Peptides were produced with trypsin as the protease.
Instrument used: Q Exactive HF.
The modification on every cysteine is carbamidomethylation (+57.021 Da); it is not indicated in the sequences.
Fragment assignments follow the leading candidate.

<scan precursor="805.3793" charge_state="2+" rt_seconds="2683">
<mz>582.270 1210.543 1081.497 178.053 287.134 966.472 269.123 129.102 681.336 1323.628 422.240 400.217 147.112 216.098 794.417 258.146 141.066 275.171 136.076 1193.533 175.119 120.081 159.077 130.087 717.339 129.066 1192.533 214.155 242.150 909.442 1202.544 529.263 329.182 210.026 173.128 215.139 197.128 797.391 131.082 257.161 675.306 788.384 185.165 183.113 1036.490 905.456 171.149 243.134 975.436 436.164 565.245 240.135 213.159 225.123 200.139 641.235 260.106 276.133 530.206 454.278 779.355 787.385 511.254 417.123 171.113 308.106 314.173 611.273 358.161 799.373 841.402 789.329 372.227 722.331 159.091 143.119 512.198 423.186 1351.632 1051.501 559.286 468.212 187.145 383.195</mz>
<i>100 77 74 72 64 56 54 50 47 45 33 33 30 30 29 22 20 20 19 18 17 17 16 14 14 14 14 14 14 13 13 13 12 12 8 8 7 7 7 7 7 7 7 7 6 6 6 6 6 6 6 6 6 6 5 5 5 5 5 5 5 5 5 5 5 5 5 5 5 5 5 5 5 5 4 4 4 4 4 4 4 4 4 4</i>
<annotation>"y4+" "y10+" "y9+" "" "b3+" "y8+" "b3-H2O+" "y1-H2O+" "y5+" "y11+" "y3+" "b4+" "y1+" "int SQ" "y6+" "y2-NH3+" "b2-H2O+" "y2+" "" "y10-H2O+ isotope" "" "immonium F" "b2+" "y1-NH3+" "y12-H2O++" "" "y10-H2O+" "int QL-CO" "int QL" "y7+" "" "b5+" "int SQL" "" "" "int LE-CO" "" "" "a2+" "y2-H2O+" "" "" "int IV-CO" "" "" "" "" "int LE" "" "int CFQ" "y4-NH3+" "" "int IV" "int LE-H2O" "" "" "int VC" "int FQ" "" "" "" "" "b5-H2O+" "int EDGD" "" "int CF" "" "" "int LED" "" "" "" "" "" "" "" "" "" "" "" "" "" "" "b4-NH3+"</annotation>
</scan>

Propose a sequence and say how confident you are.
ASQLEDGDIVCFQK (0.99)

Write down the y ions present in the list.
y1, y2, y3, y4, y5, y6, y7, y8, y9, y10 and y11.

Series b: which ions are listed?
b2, b3, b4 and b5.

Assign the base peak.
That's y4+ at m/z 582.270, in other words the last 4 residues (CFQK), charge 1+.

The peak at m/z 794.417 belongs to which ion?
The ion at m/z 794.417 is y6+, corresponding to the last 6 residues (IVCFQK), charge 1+.